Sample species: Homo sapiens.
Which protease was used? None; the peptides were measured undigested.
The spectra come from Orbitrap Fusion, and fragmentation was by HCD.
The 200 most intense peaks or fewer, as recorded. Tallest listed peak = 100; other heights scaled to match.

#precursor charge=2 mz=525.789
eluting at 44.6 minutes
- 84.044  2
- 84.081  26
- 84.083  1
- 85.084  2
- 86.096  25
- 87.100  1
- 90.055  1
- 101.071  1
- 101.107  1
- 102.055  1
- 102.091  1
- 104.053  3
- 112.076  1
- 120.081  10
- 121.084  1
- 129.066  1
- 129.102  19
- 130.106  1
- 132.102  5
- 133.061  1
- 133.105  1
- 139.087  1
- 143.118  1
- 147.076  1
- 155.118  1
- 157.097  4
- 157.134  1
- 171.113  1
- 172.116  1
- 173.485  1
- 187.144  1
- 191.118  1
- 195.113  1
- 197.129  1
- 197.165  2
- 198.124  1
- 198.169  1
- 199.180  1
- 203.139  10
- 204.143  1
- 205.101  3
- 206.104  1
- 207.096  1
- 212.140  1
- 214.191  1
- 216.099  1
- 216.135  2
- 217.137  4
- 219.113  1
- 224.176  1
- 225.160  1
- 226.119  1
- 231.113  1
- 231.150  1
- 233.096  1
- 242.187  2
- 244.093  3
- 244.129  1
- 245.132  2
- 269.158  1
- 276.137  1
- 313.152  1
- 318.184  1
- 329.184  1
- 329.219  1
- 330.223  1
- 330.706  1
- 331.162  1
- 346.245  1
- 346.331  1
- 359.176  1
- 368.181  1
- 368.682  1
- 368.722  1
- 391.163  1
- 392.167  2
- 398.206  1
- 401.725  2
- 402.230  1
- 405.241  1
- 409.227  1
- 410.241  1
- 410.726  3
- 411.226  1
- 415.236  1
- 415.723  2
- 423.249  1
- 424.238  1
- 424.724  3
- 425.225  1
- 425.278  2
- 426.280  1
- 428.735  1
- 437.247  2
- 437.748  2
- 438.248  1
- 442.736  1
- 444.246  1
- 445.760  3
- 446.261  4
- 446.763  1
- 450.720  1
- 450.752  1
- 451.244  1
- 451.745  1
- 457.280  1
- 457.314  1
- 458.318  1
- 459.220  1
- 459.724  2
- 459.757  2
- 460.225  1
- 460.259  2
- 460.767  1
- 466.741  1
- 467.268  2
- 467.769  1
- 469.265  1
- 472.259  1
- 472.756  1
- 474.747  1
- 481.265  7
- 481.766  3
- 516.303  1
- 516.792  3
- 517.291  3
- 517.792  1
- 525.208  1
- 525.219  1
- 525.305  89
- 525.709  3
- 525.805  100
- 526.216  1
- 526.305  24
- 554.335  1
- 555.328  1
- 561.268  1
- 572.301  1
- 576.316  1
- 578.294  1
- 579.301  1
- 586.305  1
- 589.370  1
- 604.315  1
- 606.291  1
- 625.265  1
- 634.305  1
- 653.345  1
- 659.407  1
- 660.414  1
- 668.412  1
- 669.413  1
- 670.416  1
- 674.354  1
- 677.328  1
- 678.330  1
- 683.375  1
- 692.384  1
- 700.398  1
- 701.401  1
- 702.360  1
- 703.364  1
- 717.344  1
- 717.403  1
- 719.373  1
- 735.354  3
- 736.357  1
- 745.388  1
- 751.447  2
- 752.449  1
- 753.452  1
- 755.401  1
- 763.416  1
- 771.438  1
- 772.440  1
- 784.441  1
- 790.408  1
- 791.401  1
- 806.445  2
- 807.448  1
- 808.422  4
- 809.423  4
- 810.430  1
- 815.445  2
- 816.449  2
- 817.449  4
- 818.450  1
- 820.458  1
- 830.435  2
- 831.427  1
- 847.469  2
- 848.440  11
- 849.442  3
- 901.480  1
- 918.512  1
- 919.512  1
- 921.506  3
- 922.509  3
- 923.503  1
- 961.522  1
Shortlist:
* MLM(+15.99)KNTIIA [0.99]
Backbone bonds with an ion: 6 of 8; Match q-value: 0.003; Protein's organism: Homo sapiens; Order not shown by the fragments: M1-L2, K4-N5
Peak annotations:
- immonium K-NH3, 84.081
- immonium L/I, 86.096
- b7, 848.440
- y2, 203.139
- b8^2+, 481.265
- a2, 217.137
- b7^2+, 424.724
- b7 M+1, 849.442
- immonium M, 104.053
- b8^2+ M+1, 481.766
- b6, 735.354
- y7, 806.445
- b2, 245.132
- b7-H2O, 830.435
- immonium K-NH3 M+1, 85.084
- b3, 392.167
- immonium K, 101.107
- b7-CH4SO, 784.441
- b6-H2O, 717.344
- immonium L/I M+1, 87.100
- b7^2+ M+1, 425.225
- y2 M+1, 204.143
- b5, 634.305
- b6-H2O^2+, 359.176
- y1, 90.055
- y7 M+1, 807.448
- b8-NH3^2+, 472.756
- y6, 659.407
- b6 M+1, 736.357
- b8-H2O^2+, 472.259
- int. NTI, 329.184
- b6^2+, 368.181
- int. KNTI, 457.280
- b8, 961.522
Looks chimeric with: KLSKDQFAL [z=2] - y1 132.102, b2 242.187, b3 329.219, b4 457.314, b6 700.398, y7 808.422, b7 847.469, b8 918.512, y8 921.506